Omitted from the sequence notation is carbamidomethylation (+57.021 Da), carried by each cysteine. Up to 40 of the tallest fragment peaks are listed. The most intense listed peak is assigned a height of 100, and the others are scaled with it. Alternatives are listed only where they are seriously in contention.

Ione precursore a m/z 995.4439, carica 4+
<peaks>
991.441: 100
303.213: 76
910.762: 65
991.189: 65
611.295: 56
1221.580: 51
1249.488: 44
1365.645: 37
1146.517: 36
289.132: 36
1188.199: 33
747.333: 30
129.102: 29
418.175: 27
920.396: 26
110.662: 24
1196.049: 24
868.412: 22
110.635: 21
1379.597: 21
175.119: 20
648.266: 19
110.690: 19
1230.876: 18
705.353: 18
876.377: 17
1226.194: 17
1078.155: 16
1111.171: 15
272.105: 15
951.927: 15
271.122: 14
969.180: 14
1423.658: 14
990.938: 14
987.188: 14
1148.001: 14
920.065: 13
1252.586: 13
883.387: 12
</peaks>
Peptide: CKETEVEEEDPELVTCKHQCQQPQQYTEGDKR (confidence 0.99)
PTMs: only the fixed ones; Molecular formula: C162H256N48O63S3; Monoisotopic mass: 3977.7466 Da; Precursor neutral mass: 3977.746 Da; Order not fixed by the main ion series: C1-K2, T4-E5, E8-D10, P11-E12, T15-K17, H18-Q22, P23-Q25, T27-D30
Labelled peaks:
<peaks>
991.441: 100 precursor-NH3 4+ isotope
303.213: 76 y2
910.762: 65 y22 3+
991.189: 65 precursor-NH3 4+
611.295: 56 y10 2+
1221.580: 51 y10
1249.488: 44 b10
1365.645: 37 y22 2+
1146.517: 36 y18 2+
289.132: 36 b2
1188.199: 33 unknown
747.333: 30 b6
129.102: 29 unknown
418.175: 27 b3
920.396: 26 b22 3+ isotope
110.662: 24 unknown
1196.049: 24 y19 2+
868.412: 22 y7
110.635: 21 unknown
1379.597: 21 b22 2+
175.119: 20 y1
648.266: 19 b5
110.690: 19 unknown
1230.876: 18 y30 3+
705.353: 18 y6
876.377: 17 b7
1226.194: 17 b30 3+
1078.155: 16 y26 3+
1111.171: 15 y27 3+
272.105: 15 b2-NH3
951.927: 15 y15 2+
271.122: 14 b2-H2O
969.180: 14 unknown
1423.658: 14 unknown
990.938: 14 precursor-H2O 4+
987.188: 14 unknown
1148.001: 14 unknown
920.065: 13 b22 3+
1252.586: 13 y20 2+
883.387: 12 unknown
</peaks>

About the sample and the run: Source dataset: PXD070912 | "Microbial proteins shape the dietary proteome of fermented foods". Experimental condition: material: tempeh; extract: SDS lysate, S-Trap tryptic peptides. Digestion enzyme: trypsin. The fragmentation method was HCD, and the measurements were made on Orbitrap Exploris 480.